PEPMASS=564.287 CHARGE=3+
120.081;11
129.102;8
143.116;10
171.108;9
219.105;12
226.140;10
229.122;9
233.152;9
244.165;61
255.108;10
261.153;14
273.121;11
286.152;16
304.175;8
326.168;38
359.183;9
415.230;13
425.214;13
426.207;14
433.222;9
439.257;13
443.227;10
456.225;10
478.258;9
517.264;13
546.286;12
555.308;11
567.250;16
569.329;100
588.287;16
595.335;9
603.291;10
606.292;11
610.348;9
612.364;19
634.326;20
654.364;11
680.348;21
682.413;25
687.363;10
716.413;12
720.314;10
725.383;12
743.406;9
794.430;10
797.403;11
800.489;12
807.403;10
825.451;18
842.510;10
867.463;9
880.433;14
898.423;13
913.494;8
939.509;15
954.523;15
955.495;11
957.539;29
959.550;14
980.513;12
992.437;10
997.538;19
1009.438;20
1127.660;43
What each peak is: 244.165 -> y2 +PK, 569.329 -> y5 +PLD, 682.413 -> y6 +I, 954.523 -> y9 +SGQ, 443.227 -> b5, 606.292 -> b6 +Y, 1009.438 -> b10, 129.102 -> y1-18, 425.214 -> b5-18, 415.230 -> a5, 255.108 -> int. GNT-18, 273.121 -> int. GNT, 326.168 -> int. PLD, 439.257 -> int. IPLD
Top candidate: AGNTVYMSGQIPLDPK (very likely, 90%)
Molecular formula: C74H119N19O24S
Calculated mass: 1689.8396 Da
Share of listed intensity explained: 35%
Bond coverage: 6 of 15
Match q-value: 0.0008
Residues whose order the peaks leave open: A1-V5, S8-Q10, P12-D14, P15-K16

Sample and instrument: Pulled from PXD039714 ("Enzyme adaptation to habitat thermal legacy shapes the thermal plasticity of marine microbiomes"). Recorded for this sample: organism: marine sediment microbial community; material: marine sediment proteome. Cleavage enzyme: trypsin. The spectra were recorded on TripleTOF 5600.